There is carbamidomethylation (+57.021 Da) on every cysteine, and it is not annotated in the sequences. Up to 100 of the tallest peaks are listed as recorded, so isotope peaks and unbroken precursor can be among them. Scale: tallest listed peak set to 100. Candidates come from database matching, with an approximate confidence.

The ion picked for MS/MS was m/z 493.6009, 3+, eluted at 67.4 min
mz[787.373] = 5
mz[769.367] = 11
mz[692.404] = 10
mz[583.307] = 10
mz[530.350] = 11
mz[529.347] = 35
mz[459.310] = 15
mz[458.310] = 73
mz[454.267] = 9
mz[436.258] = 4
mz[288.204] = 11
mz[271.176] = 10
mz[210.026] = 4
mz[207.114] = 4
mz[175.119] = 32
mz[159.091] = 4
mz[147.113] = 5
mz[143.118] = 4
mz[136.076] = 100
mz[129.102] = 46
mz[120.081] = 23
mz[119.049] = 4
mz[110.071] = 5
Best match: ETKLEADYAGLLR
Posterior probability: 90%
Lower-ranked matches: nothing close
Mods: none; Elemental formula: C65H107N17O22; Theoretical neutral mass: 1477.7777 Da; Explained intensity: 76%; Bond coverage: 5 of 12; Protein match: Clathrin heavy chain (BN1205_084360, B9PTE8); Species: Toxoplasma gondii; Observed mass: 1477.781 Da
What each peak is:
- imm. Y, 136.08
- y1, 175.12
- y2-NH3, 271.18
- y2, 288.20
- b4-H2O, 454.27
- y4, 458.31
- y4 iso1, 459.31
- y5, 529.35
- y5 iso1, 530.35
- b5-H2O, 583.31
- y6, 692.40
- b7-H2O, 769.37

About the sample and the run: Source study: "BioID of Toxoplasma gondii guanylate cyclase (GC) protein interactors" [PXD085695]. Taxon: Toxoplasma gondii RH. Enzyme used for proteolysis: trypsin. Instrument used: Q Exactive.